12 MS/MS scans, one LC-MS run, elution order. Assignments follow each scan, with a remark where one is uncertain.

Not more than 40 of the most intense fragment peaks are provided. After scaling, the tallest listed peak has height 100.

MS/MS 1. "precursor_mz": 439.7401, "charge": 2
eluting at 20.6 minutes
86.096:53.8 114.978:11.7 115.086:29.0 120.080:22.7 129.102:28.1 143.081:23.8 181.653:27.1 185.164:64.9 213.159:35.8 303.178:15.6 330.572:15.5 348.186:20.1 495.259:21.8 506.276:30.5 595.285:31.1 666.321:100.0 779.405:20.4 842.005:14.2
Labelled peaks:
m/z 86.10: L/I immonium
m/z 185.16: a2
m/z 213.16: b2
m/z 303.18: y3
m/z 595.29: y5
m/z 666.32: y6
m/z 779.41: y7
ID: VLAYEAGR
Reliability: 99%

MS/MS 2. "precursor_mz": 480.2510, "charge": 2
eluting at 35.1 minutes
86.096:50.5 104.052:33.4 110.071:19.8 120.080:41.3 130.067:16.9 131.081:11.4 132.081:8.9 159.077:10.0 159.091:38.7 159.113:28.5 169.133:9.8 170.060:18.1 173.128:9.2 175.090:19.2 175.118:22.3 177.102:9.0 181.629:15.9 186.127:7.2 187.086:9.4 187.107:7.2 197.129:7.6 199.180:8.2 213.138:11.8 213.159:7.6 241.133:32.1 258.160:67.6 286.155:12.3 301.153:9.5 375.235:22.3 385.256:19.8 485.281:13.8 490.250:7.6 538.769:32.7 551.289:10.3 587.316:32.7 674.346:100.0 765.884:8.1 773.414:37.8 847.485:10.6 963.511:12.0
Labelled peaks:
m/z 86.10: L/I immonium
m/z 159.09: W immonium
m/z 159.11: internal VS-CO
m/z 175.12: y1
m/z 187.11: internal VS
m/z 258.16: a2
m/z 286.16: b2
m/z 375.24: y3
m/z 587.32: y5
m/z 674.35: y6
m/z 773.41: y7
ID: WVSPDSIR
Reliability: 99%

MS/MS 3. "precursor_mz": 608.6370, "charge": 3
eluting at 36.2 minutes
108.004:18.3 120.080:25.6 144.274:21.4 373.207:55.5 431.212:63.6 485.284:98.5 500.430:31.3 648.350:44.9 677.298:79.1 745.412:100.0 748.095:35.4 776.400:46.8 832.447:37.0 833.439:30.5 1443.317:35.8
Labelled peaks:
m/z 373.21: y7²⁺
m/z 431.21: b8²⁺
m/z 648.35: y6
m/z 677.30: b6
m/z 745.41: y7
m/z 832.45: y8
ID: SDSIHHIAMSPVSDSLK
Reliability: 90%

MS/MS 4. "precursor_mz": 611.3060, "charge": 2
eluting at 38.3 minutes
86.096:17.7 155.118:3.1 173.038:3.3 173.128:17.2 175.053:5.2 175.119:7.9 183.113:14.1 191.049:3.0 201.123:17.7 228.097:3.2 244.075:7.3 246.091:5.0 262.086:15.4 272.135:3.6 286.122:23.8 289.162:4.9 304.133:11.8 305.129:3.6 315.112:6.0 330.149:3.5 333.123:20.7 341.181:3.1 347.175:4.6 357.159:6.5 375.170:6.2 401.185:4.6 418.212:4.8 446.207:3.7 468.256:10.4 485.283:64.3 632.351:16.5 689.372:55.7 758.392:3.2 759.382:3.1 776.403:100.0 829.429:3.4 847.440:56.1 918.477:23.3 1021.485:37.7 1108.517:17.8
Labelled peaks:
m/z 86.10: L/I immonium
m/z 175.12: y1
m/z 183.11: b2-CH4SO
m/z 272.14: y2-NH3
m/z 289.16: y2
m/z 347.18: a3
m/z 357.16: b3-H2O
m/z 375.17: b3
m/z 418.21: a4
m/z 446.21: b4
m/z 485.28: y4-H2O
m/z 689.37: y5
m/z 758.39: y6-H2O
m/z 759.38: y6-NH3
m/z 776.40: y6
m/z 829.43: y7-H2O
m/z 847.44: y7
ID: M[Oxidation]VQASWTLNR
Reliability: 75%

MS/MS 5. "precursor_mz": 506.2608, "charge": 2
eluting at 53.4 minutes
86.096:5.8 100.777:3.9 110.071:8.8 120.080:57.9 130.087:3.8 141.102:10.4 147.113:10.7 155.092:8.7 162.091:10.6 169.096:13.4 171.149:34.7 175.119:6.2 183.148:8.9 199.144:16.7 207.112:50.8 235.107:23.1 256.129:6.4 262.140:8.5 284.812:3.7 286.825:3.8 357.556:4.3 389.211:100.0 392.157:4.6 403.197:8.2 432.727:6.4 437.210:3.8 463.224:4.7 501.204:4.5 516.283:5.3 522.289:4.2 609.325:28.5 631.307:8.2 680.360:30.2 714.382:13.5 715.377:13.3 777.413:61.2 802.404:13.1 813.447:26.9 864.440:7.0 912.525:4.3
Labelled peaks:
m/z 86.10: L/I immonium
m/z 120.08: F immonium
m/z 130.09: y1-NH3
m/z 141.10: internal PA-CO
m/z 147.11: y1
m/z 169.10: internal PA
m/z 207.11: a2
m/z 235.11: b2
m/z 256.13: internal SPA
m/z 262.14: y2
m/z 389.21: y7²⁺
m/z 403.20: b4
m/z 432.73: y8²⁺
m/z 516.28: internal PASFL
m/z 522.29: y4
m/z 609.33: y5
m/z 631.31: internal PASFLD
m/z 680.36: y6
m/z 777.41: y7
m/z 864.44: y8
ID: FSPASFLDK
Reliability: 99%

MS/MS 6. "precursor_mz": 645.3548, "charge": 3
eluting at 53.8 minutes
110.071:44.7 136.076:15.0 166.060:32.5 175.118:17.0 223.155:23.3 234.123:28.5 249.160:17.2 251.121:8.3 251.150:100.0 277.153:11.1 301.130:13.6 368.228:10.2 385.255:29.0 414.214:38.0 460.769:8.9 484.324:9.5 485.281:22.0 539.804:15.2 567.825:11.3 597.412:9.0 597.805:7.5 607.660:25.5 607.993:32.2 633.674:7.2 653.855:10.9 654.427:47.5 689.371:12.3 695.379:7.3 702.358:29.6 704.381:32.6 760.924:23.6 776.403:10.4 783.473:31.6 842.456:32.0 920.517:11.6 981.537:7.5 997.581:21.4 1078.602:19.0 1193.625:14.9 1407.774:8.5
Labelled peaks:
m/z 110.07: H immonium
m/z 136.08: Y immonium
m/z 175.12: y1
m/z 223.16: a2
m/z 249.16: internal YL-CO
m/z 251.15: b2
m/z 277.15: internal YL
m/z 301.13: internal HY
m/z 368.23: y3-NH3
m/z 385.26: y3
m/z 414.21: b3
m/z 460.77: y8²⁺
m/z 484.32: y4
m/z 539.80: y10²⁺
m/z 597.41: y5
m/z 607.66: y16³⁺
m/z 607.99: y16³⁺ iso1
m/z 653.86: y12²⁺
m/z 654.43: y6
m/z 695.38: y13-H2O²⁺
m/z 704.38: y13²⁺
m/z 760.92: y14²⁺
m/z 783.47: y7
m/z 842.46: y15²⁺
m/z 1078.60: y10
m/z 1193.63: y11
ID: LHYLTIDGTHEGLVPLR
Reliability: 99%

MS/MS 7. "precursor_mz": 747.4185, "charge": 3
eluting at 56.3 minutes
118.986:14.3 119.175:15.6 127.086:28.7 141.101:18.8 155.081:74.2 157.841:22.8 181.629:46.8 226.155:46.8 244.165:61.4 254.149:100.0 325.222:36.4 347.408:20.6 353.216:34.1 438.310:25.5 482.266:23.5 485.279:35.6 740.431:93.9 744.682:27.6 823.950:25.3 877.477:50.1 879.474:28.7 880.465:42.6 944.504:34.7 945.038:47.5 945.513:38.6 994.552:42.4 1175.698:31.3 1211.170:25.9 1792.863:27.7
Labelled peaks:
m/z 127.09: a2
m/z 155.08: b2
m/z 226.16: a3
m/z 244.17: y2
m/z 254.15: b3
m/z 325.22: a4
m/z 353.22: b4
m/z 740.43: y7
m/z 823.95: y15²⁺
m/z 877.48: y8
m/z 879.47: y16-NH3²⁺
m/z 944.50: y17²⁺
ID: GPVVLQDQTQALLHPQTGLPK
Reliability: 90%

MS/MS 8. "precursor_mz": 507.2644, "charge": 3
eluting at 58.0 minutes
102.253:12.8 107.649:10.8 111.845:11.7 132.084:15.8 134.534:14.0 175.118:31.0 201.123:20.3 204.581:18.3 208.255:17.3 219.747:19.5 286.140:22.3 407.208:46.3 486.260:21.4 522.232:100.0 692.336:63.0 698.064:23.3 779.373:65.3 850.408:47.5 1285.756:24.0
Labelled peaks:
m/z 175.12: y1
m/z 201.12: b2
m/z 286.14: internal AVD
m/z 407.21: y3
m/z 486.26: b5
m/z 522.23: y4
m/z 692.34: y6
m/z 779.37: y7
m/z 850.41: y8
ID: VTAVDLAASGIDMTR
Reliability: 99%

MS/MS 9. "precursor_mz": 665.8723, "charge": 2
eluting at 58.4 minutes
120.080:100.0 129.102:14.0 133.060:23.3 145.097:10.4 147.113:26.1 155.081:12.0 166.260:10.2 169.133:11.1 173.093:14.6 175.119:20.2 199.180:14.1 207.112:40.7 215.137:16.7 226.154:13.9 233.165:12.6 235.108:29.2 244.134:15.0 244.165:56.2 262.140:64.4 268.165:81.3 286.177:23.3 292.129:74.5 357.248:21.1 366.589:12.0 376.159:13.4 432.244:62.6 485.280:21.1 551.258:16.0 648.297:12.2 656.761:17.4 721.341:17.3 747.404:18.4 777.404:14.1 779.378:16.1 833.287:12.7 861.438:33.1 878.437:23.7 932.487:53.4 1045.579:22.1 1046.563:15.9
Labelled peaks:
m/z 120.08: F immonium
m/z 129.10: y1-H2O
m/z 145.10: a2
m/z 147.11: y1
m/z 155.08: b2-H2O
m/z 173.09: b2
m/z 215.14: internal TL
m/z 226.15: y2-H2O
m/z 244.17: y2
m/z 268.17: b3-H2O
m/z 286.18: b3
m/z 357.25: y3
m/z 376.16: internal NNF
m/z 747.40: y6
m/z 861.44: y7
m/z 932.49: y8
m/z 1045.58: y9
ID: ATLLANNFELPK
Reliability: 99%

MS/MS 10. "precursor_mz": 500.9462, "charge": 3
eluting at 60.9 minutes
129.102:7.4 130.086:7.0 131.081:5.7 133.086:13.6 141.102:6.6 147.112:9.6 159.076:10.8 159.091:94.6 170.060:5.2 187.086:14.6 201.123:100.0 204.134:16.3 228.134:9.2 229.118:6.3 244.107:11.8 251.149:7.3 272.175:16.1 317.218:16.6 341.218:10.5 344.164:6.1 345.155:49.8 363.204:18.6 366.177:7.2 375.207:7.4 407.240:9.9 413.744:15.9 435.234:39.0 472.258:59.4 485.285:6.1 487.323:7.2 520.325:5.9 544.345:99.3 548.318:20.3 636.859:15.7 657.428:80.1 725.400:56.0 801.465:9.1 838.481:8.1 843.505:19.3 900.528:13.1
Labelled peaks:
m/z 129.10: y1-H2O
m/z 130.09: y1-NH3
m/z 147.11: y1
m/z 201.12: a2
m/z 229.12: b2
m/z 363.20: y7²⁺
m/z 375.21: y3
m/z 435.23: internal PTVH
m/z 472.26: y4
m/z 548.32: internal PTVHI
m/z 636.86: y12²⁺
m/z 725.40: y7
m/z 838.48: y8
ID: DIPTVHIPGVPPMK
Reliability: 90%
Probably mixed in: TGWIGGLLGK, 2+, precursor 501.29. Ions: b2 159.08, y2 204.13, y3 317.22, b3 345.16, y5 487.32, y6 544.35, y7 657.43, y8 843.51, y9 900.53

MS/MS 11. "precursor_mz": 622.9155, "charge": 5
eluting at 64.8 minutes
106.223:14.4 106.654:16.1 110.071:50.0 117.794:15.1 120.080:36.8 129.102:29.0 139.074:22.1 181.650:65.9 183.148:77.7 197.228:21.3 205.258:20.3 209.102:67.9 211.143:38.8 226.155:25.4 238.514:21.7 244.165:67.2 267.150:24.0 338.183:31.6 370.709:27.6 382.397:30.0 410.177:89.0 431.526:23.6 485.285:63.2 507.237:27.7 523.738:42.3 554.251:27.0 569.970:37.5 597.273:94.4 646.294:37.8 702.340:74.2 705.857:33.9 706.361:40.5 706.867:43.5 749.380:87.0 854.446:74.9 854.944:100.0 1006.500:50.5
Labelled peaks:
m/z 110.07: H immonium
m/z 120.08: F immonium
m/z 129.10: y1-H2O
m/z 183.15: internal PL-CO
m/z 209.10: b2
m/z 211.14: internal PL
m/z 226.16: y2-H2O
m/z 244.17: y2
m/z 338.18: internal SLH
m/z 410.18: b4
m/z 507.24: b5
m/z 523.74: b10²⁺
m/z 569.97: y15³⁺
m/z 597.27: b11²⁺
m/z 702.34: b13²⁺
m/z 705.86: y12²⁺
m/z 706.36: y12²⁺ iso1
m/z 706.87: y12²⁺ iso2
m/z 749.38: y13²⁺
m/z 854.45: y15²⁺
m/z 854.94: y15²⁺ iso1
m/z 1006.50: y8
ID: AHSNPLSDSHFPIPISPAHVDYSLHFPK
Reliability: 90%

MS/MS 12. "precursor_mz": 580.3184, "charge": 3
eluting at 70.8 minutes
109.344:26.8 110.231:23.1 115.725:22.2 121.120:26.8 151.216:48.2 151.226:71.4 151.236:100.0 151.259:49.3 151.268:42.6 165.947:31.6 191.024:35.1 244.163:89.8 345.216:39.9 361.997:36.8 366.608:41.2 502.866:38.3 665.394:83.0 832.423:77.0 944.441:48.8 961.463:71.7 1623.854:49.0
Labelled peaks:
m/z 244.16: y2
m/z 345.22: y3
m/z 665.39: b7
m/z 832.42: y7
m/z 944.44: y8-NH3
m/z 961.46: y8
ID: VPAIVNALEMNELTPK
Reliability: 90%

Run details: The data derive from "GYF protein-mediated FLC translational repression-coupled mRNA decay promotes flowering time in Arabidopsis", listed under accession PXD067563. Sample species: Arabidopsis thaliana. Sample details: material: seedlings; time: 1 week old; genotype: wild type; treatment: GFP-Trap pull-down; extract: GFP-Trap immunoprecipitate, on-bead digest. Enzymatic digestion was performed using trypsin. MS2 spectra: HCD, acquired on Orbitrap Eclipse.